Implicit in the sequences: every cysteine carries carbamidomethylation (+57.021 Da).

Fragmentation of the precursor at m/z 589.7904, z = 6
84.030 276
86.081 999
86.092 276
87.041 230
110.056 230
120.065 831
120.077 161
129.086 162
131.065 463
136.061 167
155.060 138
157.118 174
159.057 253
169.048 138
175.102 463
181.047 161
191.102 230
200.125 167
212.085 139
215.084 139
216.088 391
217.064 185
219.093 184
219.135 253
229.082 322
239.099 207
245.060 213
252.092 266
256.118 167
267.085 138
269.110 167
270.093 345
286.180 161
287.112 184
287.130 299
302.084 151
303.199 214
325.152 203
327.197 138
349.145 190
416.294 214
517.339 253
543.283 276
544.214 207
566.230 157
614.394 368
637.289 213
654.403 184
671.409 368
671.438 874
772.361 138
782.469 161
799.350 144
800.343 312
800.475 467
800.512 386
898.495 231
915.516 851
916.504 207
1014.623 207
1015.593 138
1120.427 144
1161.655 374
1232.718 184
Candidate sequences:
* SAIANAEHNYEM[Oxidation]DANNLVISQAFVDEGPTLKR (prob. 0.60)
* anything else (prob. 0.40)
Identified fragments: 800.475 is y7, 614.394 is y5, 671.409 is y6, 517.339 is y4, 416.294 is y3, 654.403 is y6-NH3, 120.077 is immonium F, 286.180 is y2-NH3

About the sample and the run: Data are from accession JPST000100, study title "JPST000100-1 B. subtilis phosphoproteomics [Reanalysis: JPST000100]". Species of origin: Bacillus subtilis. Experimental condition: extract: phosphopeptide enrichment. The protein sample was treated with trypsin for digestion. Measurements were performed with TripleTOF 5600 as the instrument.